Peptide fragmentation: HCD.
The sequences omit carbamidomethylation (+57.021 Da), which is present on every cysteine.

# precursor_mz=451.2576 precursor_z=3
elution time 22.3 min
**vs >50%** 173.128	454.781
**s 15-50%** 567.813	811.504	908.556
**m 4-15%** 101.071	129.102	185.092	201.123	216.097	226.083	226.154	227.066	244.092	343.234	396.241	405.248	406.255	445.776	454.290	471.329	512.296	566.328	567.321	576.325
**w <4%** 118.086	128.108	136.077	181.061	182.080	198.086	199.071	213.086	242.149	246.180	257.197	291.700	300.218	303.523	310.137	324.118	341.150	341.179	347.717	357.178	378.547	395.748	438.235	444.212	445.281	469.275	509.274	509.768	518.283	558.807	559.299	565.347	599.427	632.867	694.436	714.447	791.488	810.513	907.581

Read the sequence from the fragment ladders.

The precursor, m/z 451.2576 with charge state 3+, has neutral mass 1350.751 Da.

y series | from C-terminus | start H2O + H+ (19.018):
y1 118.086: +99.068 = V
y2 246.180: +128.094 = K
y3 343.234: +97.054 = P
y4 471.329: +128.095 = K
y5 599.427: +128.098 = K
y6 714.447: +115.020 = perhaps D
y7 811.504: +97.057 = P
y8 908.556: +97.052 = P
Subtracting the last y ion from MH+: 443.20 = an unread stretch

b ladder as read from the N-terminus, with a proton (1.007) as the base:
b2 201.123: +200.116 = tentatively L/I + S, or T + V, order unknown
b4 444.212: +243.089 = tentatively D + Q, or E + N, or G + W, order unknown

Together the steps give [gap 200.116][gap 243.089]PP[gap 115.020]KKPKV, with each open stretch written as its mass.

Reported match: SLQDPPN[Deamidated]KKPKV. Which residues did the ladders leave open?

200.116 = SL (calculated 200.116)
243.089 = QD (calculated 243.086)
115.020 = N[Deamidated] (calculated 115.027)
The whole peptide comes to 1350.751 Da, against 1350.751 measured.

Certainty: near certain
Ion assignments:
m/z 118.086: y1
m/z 246.180: y2
m/z 343.234: y3
m/z 471.329: y4
m/z 599.427: y5
m/z 300.218: y5++
m/z 714.447: y6
m/z 811.504: y7
m/z 406.255: y7++
m/z 908.556: y8
m/z 454.781: y8++
m/z 512.296: y9++
m/z 576.325: y10++
m/z 632.867: y11++
m/z 201.123: b2
m/z 444.212: b4
m/z 291.700: y5-NH3++
m/z 567.321: y10-H2O++
m/z 567.813: y10-NH3++
m/z 173.128: a2
m/z 185.092: int(DP-CO)
m/z 213.086: int(DP)
m/z 216.097: int(QD-CO)
m/z 226.154: int(KP)
m/z 242.149: int(LQ)
m/z 244.092: int(QD)
m/z 257.197: int(KK)
m/z 357.178: int(LQD)
m/z 438.235: int(PPN[Deamidated]K)
m/z 469.275: int(PN[Deamidated]KK)
m/z 566.328: int(PPN[Deamidated]KK)
m/z 101.071: immonium Q